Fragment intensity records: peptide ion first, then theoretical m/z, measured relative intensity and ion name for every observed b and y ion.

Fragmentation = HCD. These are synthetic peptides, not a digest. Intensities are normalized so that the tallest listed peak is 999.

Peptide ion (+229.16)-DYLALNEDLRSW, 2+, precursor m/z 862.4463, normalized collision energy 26
345.197   150 = b1
448.230   40 = y3
508.260   80 = b2
561.314   849 = y4
621.345   120 = b3
676.341   70 = y5
692.382   140 = b4
716.885   220 = b10^2
760.401   130 = b11^2
805.466   150 = b5
919.427   50 = y7
1032.511   100 = y8
1048.551   80 = b7
1103.548   150 = y9
1163.578   999 = b8
1216.632   90 = y10
1276.662   50 = b9
1379.695   160 = y11

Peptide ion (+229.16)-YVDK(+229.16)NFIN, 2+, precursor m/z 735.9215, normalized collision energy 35
133.061   20 = y1
246.145   20 = y2
393.234   320 = b1
482.797   100 = b4^2
492.302   100 = b2
539.808   450 = y7^2
607.329   480 = b3
613.353   999 = b6^2
669.895   569 = b7^2
864.514   190 = y5
979.541   70 = y6
1078.609   110 = y7

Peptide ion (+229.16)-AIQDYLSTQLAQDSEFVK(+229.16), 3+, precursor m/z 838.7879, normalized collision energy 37
301.207   60 = b1
376.276   999 = y1
414.291   100 = b2
475.344   310 = y2
542.350   90 = b3
622.413   330 = y3
657.377   470 = b4
751.455   120 = y4
820.440   579 = b5
933.524   420 = b6
953.514   220 = y6
1020.556   160 = b7
1081.573   130 = y7
1121.604   90 = b8
1152.610   180 = y8
1249.663   110 = b9
1362.747   60 = b10

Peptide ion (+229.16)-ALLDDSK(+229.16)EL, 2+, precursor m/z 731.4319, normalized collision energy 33
301.207   729 = b1
414.291   559 = b2
527.375   320 = b3
601.363   320 = b7^2
618.402   320 = y3
642.402   779 = b4
665.885   999 = b8^2
705.434   929 = y4
757.429   809 = b5
820.461   619 = y5
935.488   450 = y6
1048.572   310 = y7
1161.656   480 = y8

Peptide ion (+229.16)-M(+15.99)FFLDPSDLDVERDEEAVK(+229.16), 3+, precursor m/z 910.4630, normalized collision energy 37
376.276   230 = y1
475.344   60 = y2
524.274   20 = b2
538.301   90 = y7^2
546.381   90 = y3
602.822   20 = y8^2
652.356   320 = y9^2
671.342   20 = b3
675.424   60 = y4
709.870   20 = y10^2
766.412   290 = y11^2
784.427   20 = b4
804.466   70 = y5
823.925   20 = y12^2
867.441   10 = y13^2
899.453   110 = b5
915.968   999 = y14^2
919.493   70 = y6
973.481   40 = y15^2
1030.023   30 = y16^2
1075.594   10 = y7
1103.557   20 = y17^2
1177.092   50 = y18^2
1198.565   20 = b8
1303.706   20 = y9
1531.817   10 = y11
1830.928   20 = y14